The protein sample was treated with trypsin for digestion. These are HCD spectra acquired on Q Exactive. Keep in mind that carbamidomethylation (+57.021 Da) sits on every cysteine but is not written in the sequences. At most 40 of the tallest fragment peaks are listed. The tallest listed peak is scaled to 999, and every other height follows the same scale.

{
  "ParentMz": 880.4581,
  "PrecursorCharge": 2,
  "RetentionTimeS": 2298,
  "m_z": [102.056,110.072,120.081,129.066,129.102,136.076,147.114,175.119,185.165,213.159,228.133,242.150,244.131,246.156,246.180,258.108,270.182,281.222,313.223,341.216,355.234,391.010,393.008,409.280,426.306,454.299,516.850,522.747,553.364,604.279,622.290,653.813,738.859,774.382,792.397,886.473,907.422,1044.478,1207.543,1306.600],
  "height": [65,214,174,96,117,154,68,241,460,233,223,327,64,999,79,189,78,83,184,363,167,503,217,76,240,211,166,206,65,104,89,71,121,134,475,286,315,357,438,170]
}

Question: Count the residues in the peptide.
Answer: Its length is 16 residues.

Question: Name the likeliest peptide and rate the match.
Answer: {"LVAGLVYHDGLFNDAR": "confident"}

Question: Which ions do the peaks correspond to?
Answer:
mz,ion
110.07,H immonium
120.08,F immonium
129.07,int(AG)
136.08,Y immonium
175.12,y1
185.17,a2
213.16,b2
228.13,int(VAG)
242.15,int(AGL)
246.16,y2
270.18,int(GLV)
313.22,a4
341.22,b4
426.31,a5
454.30,b5
522.75,y9++
553.36,b6
604.28,y10++
622.29,y5
653.81,y11++
738.86,y13++
774.38,y14++
792.40,y7
907.42,y8
1044.48,y9
1207.54,y10
1306.60,y11

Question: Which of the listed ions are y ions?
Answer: y1, y2, y5, y7, y8, y9, y10, y11, y13 and y14.

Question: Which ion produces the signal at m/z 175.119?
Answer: The ion at m/z 175.119 is y1, corresponding to the last residue (R), charge 1+.

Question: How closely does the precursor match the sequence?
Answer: Computed m/z 880.4599, giving -2.1 ppm error.